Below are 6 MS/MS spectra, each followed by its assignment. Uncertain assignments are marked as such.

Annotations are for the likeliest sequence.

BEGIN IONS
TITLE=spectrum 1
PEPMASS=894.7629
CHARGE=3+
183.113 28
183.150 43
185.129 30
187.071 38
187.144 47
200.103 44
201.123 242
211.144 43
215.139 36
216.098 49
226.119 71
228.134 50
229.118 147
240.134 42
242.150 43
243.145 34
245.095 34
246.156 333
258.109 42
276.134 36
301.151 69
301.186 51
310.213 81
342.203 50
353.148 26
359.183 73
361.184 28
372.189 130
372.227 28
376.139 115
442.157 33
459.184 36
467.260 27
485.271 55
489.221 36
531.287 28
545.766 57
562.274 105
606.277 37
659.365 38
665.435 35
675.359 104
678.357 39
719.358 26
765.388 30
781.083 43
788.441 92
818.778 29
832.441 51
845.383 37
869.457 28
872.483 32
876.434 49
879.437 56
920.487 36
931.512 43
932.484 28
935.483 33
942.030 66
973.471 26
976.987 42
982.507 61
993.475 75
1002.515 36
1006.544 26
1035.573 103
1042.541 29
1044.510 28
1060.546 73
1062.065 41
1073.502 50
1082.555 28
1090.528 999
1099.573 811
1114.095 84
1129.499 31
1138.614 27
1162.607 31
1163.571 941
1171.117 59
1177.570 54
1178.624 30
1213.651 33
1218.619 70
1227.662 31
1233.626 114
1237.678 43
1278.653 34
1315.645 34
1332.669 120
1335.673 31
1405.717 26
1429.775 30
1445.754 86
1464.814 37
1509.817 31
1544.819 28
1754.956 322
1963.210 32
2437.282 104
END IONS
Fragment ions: 246.156 y2 | 361.184 y3 | 531.287 y5 | 228.134 b2 | 485.271 b4 | 1042.541 b9 | 467.260 b4-H2O | 879.437 b16-H2O²⁺ | 993.475 b18-H2O²⁺
Putative IDs:
- LNKEVEDLTASLFDEANNM[Oxidation]VADAR selected as M+1	0.65
- another sequence or form	0.35

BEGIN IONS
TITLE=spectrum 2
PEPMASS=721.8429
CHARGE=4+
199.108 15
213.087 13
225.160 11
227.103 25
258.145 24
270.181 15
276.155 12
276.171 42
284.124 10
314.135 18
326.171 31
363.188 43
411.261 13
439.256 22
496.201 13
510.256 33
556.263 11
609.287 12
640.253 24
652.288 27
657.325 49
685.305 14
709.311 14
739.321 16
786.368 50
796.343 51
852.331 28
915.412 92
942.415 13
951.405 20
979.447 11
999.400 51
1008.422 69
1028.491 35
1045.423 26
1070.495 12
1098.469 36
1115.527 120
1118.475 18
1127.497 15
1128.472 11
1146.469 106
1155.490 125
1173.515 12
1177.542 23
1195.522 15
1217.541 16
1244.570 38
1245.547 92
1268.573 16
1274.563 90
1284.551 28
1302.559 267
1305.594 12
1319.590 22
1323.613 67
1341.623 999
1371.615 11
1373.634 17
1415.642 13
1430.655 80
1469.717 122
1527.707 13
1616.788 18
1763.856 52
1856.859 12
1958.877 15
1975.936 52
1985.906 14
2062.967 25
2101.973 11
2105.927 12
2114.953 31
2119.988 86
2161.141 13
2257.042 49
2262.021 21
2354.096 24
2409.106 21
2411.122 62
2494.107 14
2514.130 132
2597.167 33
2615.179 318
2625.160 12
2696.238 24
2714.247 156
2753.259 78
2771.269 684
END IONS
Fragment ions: 276.155 y2 | 363.188 y3 | 510.256 y4 | 657.325 y5 | 786.368 y6 | 915.412 y7 | 1028.491 y8 | 1115.527 y9 | 1244.570 y10 | 1341.623 y11 | 1469.717 y12 | 1616.788 y13 | 1763.856 y14 | 1975.936 y16 | 2062.967 y17 | 2119.988 y18 | 2257.042 y19 | 2354.096 y20 | 2411.122 y21 | 2514.130 y22 | 2615.179 y23 | 2714.247 y24 | 2771.269 y25 | 270.181 b3 | 1268.573 b13 | 1415.642 b14 | 1856.859 b18 | 258.145 y2-H2O | 1323.613 y11-H2O | 2101.973 y18-H2O | 2597.167 y23-H2O | 2696.238 y24-H2O | 2753.259 y25-H2O | 199.108 int. PE-CO | 213.087 int. PD | 227.103 int. PE | 276.171 int. FK | 314.135 int. PES | 556.263 int. PESIE | 685.305 int. PESIEE
Putative IDs:
- IGVTCGPHGSPDFFKPESIEEFFSEK	0.99

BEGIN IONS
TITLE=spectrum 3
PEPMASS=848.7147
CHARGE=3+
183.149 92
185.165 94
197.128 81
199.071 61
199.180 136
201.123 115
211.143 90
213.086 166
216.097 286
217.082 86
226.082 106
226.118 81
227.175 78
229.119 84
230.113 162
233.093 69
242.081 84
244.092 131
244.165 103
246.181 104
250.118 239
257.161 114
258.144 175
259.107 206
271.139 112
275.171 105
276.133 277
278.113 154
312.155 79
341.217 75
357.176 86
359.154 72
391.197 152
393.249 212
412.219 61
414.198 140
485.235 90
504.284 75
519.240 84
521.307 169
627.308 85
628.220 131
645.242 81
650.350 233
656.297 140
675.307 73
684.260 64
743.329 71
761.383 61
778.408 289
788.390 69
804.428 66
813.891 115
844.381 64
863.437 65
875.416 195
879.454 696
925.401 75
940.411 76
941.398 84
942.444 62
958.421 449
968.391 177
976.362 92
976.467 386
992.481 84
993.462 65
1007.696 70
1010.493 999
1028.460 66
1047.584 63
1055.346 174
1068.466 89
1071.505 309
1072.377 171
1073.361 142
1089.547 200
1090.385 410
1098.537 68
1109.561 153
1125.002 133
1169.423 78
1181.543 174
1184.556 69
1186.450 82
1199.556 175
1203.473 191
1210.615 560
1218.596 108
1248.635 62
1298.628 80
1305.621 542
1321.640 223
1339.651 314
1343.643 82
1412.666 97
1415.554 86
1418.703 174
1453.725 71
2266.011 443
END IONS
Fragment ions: 246.181 y2 | 393.249 y3 | 197.128 y3²⁺ | 521.307 y4 | 650.350 y5 | 778.408 y6 | 879.454 y7 | 1010.493 y8 | 1109.561 y9 | 1210.615 y10 | 1339.651 y11 | 216.097 b2 | 645.242 b6 | 1090.385 b10 | 1203.473 b11 | 504.284 y4-NH3 | 761.383 y6-NH3 | 992.481 y8-H2O | 993.462 y8-NH3 | 1321.640 y11-H2O | 199.071 b2-NH3 | 628.220 b6-NH3 | 1072.377 b10-H2O | 1073.361 b10-NH3 | 1186.450 b11-NH3 | 1415.554 b13-H2O | 357.176 int. NIE | 359.154 int. TQE
Putative IDs:
- TNENGETDDNIETVMTQEQFVK selected as M+2	0.99

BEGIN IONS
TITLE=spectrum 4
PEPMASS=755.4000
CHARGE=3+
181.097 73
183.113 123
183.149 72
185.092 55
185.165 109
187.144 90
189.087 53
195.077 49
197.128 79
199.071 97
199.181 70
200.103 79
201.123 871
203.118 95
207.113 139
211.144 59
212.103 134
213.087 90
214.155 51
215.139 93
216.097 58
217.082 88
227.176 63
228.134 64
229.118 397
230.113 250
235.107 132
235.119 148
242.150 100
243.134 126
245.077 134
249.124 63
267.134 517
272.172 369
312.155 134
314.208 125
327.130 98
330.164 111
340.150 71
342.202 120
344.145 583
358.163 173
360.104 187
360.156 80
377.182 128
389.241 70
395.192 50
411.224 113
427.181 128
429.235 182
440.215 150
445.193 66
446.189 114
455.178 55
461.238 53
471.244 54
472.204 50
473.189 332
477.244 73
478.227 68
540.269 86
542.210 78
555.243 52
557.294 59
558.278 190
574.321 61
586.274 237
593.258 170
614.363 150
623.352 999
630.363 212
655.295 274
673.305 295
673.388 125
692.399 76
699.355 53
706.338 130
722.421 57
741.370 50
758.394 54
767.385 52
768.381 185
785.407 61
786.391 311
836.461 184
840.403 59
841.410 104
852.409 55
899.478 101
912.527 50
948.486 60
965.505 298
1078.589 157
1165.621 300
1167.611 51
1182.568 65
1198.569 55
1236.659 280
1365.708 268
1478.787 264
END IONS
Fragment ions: 389.241 y3 | 623.352 y5 | 722.421 y6 | 836.461 y7 | 965.505 y8 | 1078.589 y9 | 1165.621 y10 | 1236.659 y11 | 1365.708 y12 | 1478.787 y13 | 229.118 b2 | 344.145 b3 | 785.407 b7 | 948.486 y8-NH3 | 768.381 b7-NH3 | 201.123 a2 | 312.155 int. SLE-H2O | 314.208 int. TVI | 330.164 int. SLE | 342.202 int. VIE | 440.215 int. ENVP | 472.204 int. DDIQ | 477.244 int. PHIE
Putative IDs:
- LDDIQTVIEASLENVPHIEK selected as M+1	0.98

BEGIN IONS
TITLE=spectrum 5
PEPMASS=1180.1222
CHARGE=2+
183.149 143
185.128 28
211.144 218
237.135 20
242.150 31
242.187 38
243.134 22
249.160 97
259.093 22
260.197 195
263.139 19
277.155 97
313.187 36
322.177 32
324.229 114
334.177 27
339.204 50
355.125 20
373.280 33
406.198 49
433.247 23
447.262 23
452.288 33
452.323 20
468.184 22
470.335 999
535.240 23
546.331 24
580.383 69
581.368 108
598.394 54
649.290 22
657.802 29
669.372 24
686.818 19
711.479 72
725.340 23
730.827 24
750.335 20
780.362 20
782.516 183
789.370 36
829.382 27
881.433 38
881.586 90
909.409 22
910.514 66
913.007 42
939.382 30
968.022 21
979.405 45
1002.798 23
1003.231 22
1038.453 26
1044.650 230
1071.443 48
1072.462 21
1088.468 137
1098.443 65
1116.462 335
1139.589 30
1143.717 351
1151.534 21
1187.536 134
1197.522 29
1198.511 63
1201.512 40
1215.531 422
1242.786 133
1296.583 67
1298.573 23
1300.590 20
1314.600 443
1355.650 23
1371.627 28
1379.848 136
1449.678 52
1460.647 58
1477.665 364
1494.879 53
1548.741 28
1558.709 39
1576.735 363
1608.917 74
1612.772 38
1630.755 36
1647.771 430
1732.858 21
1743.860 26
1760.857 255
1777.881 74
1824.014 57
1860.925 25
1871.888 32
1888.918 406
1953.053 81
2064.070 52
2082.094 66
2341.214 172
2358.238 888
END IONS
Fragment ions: 260.197 y2 | 373.280 y3 | 470.335 y4 | 598.394 y5 | 711.479 y6 | 782.516 y7 | 881.586 y8 | 1044.650 y9 | 1143.717 y10 | 1242.786 y11 | 1379.848 y12 | 1494.879 y13 | 1608.917 y14 | 1824.014 y16 | 1953.053 y17 | 2082.094 y18 | 277.155 b2 | 406.198 b3 | 535.240 b4 | 649.290 b5 | 750.335 b6 | 979.405 b8 | 1116.462 b9 | 1215.531 b10 | 1314.600 b11 | 657.802 b11²⁺ | 1477.665 b12 | 1576.735 b13 | 1647.771 b14 | 1760.857 b15 | 1888.918 b16 | 242.187 y2-H2O | 452.323 y4-H2O | 581.368 y5-NH3 | 968.022 y17-H2O²⁺ | 2064.070 y18-H2O | 1098.443 b9-H2O | 1197.522 b10-H2O | 1198.511 b10-NH3 | 1296.583 b11-H2O | 1460.647 b12-NH3 | 730.827 b12-NH3²⁺ | 1558.709 b13-H2O | 780.362 b13-NH3²⁺ | 1630.755 b14-NH3 | 1871.888 b16-NH3 | 249.160 a2 | 1088.468 a9 | 1187.536 a10 | 1449.678 a12 | 1548.741 a13 | 1732.858 a15 | 1860.925 a16 | 2358.238 precursor | 183.149 int. PL-CO | 185.128 int. AL | 211.144 int. PL | 237.135 int. HV | 242.150 int. LQ | 243.134 int. LE | 259.093 int. EE | 263.139 int. VY | 313.187 int. ALQ | 324.229 int. PLL | 334.177 int. YVA | 339.204 int. LQP | 433.247 int. VYVA | 447.262 int. YVAL | 452.288 int. LQPL | 468.184 int. TNDH
Putative IDs:
- YLEENTNDHVVYVALQPLLK selected as M+1	0.99

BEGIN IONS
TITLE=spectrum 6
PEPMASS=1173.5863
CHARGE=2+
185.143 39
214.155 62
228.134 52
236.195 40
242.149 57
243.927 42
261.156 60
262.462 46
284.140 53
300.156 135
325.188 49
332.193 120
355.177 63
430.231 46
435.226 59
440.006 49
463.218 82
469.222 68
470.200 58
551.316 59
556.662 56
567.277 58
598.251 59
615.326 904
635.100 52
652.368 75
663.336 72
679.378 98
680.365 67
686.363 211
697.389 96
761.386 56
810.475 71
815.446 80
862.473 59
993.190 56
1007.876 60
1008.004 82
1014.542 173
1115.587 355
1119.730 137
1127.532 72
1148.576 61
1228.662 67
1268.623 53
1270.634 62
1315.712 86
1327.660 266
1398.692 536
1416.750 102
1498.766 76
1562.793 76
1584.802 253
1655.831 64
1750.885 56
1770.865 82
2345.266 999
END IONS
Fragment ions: 1270.634 y11 | 1327.660 y12 | 1398.692 y13 | 1584.802 y15 | 1655.831 y16 | 300.156 b3 | 463.218 b4 | 761.386 b7 | 435.226 a4 | 228.134 int. VAG
Putative IDs:
- ALDYINASVAGGSDFLNDYVLK selected as M+1	0.90

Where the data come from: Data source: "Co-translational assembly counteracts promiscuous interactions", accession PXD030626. Sample origin: Saccharomyces cerevisiae. The enzyme used for digestion was trypsin. Acquisition instrument: Orbitrap Fusion Lumos. These are deconvoluted peaks, so an ion of higher charge, the precursor included, can appear at its 1+ m/z.